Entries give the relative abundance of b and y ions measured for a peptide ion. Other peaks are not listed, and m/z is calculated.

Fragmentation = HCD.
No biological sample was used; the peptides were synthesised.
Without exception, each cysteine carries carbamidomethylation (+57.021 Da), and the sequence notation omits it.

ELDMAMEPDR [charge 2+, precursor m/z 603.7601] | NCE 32
175.119 54 [y1]
243.134 31 [b2]
358.161 37 [b3]
387.199 82 [y3]
516.241 40 [y4]
647.282 100 [y5]
718.319 94 [y6]
849.359 35 [y7]
964.386 88 [y8]

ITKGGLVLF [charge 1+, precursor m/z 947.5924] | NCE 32
343.234 9 [b3]
400.255 13 [b4]
457.277 28 [b5]
570.361 56 [b6]
669.429 100 [b7]
733.461 26 [y7]
782.513 49 [b8]
834.508 8 [y8]

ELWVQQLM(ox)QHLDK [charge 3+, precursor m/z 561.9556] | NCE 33
147.113 53 [y1]
243.134 36 [b2]
262.140 83 [y2]
375.224 46 [y3]
394.192 16 [y6++]
429.213 14 [b3]
450.734 23 [y7++]
512.283 54 [y4]
514.763 26 [y8++]
528.282 6 [b4]
578.793 67 [y9++]
628.327 100 [y10++]
640.341 30 [y5]
656.340 2 [b5]
721.366 52 [y11++]
769.377 6 [b12++]
787.377 48 [y6]
900.461 49 [y7]
1028.519 42 [y8]
1156.578 22 [y9]
1255.646 4 [y10]